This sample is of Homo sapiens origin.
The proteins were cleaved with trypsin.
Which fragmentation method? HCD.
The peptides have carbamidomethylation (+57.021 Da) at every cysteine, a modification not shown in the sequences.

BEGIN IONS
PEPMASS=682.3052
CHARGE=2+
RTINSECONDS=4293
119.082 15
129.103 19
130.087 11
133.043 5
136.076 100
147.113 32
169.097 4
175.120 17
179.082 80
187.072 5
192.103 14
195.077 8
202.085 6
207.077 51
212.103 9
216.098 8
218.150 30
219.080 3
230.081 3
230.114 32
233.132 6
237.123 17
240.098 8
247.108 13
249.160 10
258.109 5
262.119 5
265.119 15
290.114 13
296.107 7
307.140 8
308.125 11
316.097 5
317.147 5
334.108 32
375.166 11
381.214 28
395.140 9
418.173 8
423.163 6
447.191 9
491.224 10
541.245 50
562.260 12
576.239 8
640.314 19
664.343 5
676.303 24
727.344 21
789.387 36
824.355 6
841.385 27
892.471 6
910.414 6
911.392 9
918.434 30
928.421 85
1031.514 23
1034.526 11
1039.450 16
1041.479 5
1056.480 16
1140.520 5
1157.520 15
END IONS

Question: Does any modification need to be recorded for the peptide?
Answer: Yes, as follows: carbamylation on the N-terminus.

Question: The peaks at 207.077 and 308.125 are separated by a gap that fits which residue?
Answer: Gap 101.048: threonine (T), residue mass 101.048.

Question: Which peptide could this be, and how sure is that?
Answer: (carb)-YTQSNSVCYAK
How sure: 0.99

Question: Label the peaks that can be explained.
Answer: 147.113 = y_1; 218.150 = y_2; 381.214 = y_3; 541.245 = y_4; 640.314 = y_5; 727.344 = y_6; 841.385 = y_7; 928.421 = y_8; 1056.480 = y_9; 1157.520 = y_10; 207.077 = b_1; 308.125 = b_2; 129.103 = y_1-18; 130.087 = y_1-17; 824.355 = y_7-17; 910.414 = y_8-18; 911.392 = y_8-17; 1039.450 = y_9-17; 290.114 = b_2-18; 418.173 = b_3-18; 179.082 = a_1; 212.103 = internal TQ-18; 216.098 = internal QS; 230.114 = internal TQ; 317.147 = internal TQS; 395.140 = internal CYA; 133.043 = imm. C(cam); 136.076 = imm. Y

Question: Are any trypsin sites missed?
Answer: Missed sites: 0.

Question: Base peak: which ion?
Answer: The peak at m/z 136.076 is assigned to imm. Y, which represents the immonium ion of tyrosine.

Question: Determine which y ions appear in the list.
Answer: y1, y2, y3, y4, y5, y6, y7, y8, y9 and y10.